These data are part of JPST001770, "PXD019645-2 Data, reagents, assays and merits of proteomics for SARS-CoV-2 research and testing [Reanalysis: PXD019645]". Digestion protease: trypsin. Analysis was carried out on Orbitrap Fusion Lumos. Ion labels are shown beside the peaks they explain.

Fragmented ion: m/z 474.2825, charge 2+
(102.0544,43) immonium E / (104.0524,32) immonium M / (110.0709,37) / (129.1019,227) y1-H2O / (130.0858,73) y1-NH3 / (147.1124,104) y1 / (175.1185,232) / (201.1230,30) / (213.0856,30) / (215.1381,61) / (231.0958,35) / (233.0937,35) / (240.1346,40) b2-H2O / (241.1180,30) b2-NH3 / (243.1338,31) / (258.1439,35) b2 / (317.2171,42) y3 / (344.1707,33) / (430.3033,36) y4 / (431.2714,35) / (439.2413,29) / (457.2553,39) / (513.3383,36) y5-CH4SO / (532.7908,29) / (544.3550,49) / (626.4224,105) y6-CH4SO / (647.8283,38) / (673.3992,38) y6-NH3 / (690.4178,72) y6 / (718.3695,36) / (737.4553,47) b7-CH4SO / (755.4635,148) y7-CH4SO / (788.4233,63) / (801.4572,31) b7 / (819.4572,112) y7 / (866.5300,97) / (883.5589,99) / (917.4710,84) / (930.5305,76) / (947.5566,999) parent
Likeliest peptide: KEIM(ox)LGLK
Certainty: 99%
Chemical formula: C42H78N10O12S | Calculated mass: 946.5521 Da | Error: -1.8 ppm | Matched intensity: 65% | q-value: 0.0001